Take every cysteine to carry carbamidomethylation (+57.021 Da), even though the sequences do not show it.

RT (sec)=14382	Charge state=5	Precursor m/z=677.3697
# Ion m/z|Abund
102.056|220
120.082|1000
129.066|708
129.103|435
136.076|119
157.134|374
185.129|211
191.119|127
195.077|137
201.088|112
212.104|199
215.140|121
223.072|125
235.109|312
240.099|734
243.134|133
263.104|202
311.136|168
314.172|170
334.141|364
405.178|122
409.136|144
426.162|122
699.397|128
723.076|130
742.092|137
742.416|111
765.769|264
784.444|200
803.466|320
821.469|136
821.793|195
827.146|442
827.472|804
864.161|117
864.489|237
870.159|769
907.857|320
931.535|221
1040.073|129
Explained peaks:
- a1+, 102.056
- imm F, 120.082
- y1-H2O+, 129.103
- imm Y, 136.076
- AI-CO internal, 157.134
- AI internal, 185.129
- EA internal, 201.088
- IE-CO internal, 215.140
- DF-CO internal, 235.109
- b2-H2O+, 240.099
- IE internal, 243.134
- DF internal, 263.104
- b3-H2O+, 311.136
- AIE internal, 314.172
- ADF internal, 334.141
- ADFA internal, 405.178
- b4-H2O+, 426.162
- y16+++, 699.397
- y17+++, 742.092
- y18+++, 765.769
- y19+++, 803.466
- y20+++, 827.146
- y21+++, 870.159
- y22+++, 907.857
- y23+++, 931.535
- y16-NH3++, 1040.073
Assignment: EQADFAIEALAKATYERMFRWLVLRINK - 90%
Chemical formula: C155H244N42O41S
Calculated monoisotopic mass: 3381.8020 Da
Error: +3.0 ppm
Share of listed intensity explained: 69%
Cleavages seen: 8 of 27
Source protein: Myosin-9 (MYH9, P35579)
Residues: 408-435
Measured neutral mass: 3381.812 Da
Order taken from the database: E1-F5, A13-K28

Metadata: Species of origin: Homo sapiens. Sample conditions: material: peripheral blood mononuclear cells; treatment: inflammatory stimulation; extract: cytoplasmic protein fraction; method: Q Exactive, shotgun LC-MS/MS. Peptides were produced with trypsin as the protease. For these spectra the fragmentation method was HCD.